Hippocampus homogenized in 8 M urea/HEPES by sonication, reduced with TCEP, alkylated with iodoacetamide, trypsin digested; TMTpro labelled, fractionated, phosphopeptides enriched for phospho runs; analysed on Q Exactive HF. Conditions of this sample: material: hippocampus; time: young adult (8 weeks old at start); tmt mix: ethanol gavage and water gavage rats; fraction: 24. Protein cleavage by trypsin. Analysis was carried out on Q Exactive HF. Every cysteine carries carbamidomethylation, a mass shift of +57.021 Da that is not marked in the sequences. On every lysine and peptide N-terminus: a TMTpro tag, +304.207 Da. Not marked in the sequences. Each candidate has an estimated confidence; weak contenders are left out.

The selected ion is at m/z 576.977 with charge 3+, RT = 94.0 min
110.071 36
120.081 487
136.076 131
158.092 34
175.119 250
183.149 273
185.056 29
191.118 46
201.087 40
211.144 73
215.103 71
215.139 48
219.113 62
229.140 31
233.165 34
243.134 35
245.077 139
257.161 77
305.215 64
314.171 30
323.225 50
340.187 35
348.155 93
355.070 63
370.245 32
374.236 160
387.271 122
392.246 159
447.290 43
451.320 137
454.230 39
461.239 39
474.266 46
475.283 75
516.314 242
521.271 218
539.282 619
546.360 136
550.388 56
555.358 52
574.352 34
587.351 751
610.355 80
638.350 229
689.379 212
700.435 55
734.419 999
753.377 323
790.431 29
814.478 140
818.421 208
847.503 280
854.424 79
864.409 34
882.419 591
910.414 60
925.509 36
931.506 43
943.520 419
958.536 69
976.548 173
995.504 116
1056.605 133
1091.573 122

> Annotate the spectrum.
175.119: y1 +R
387.271: y3 +IV
516.314: y4 +E
587.351: y5 +A
734.419: y6 +F
847.503: y7 +L
976.548: y8 +E
1091.573: y9 +D
392.246: b1 +S
539.282: b2 +M[Oxidation]
638.350: b3 +V
753.377: b4 +D
882.419: b5 +E
995.504: b6 +L
158.092: y1-NH3
257.161: y2-NH3
370.245: y3-NH3
958.536: y8-H2O
475.283: b2-CH4SO
521.271: b2-H2O
574.352: b3-CH4SO
689.379: b4-CH4SO
818.421: b5-CH4SO
864.409: b5-H2O
931.506: b6-CH4SO
610.355: a3
854.424: a5
191.118: int(FA-CO)
201.087: int(AE)
215.103: int(VD)
215.139: int(EL-CO)
219.113: int(FA)
243.134: int(EL)
245.077: int(DE)
314.171: int(AEI)
348.155: int(FAE)
461.239: int(ELFA)
120.081: immonium F
305.215: cleaved tag

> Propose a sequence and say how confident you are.
#1 SM[Oxidation]VDELFAEIVR [99%]

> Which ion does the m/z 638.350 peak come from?
The m/z 638.350 peak is b3, meaning the first 3 residues (SMV), charge 1+.

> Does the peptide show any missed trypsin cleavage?
No, none.

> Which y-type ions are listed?
y1, y3, y4, y5, y6, y7, y8 and y9.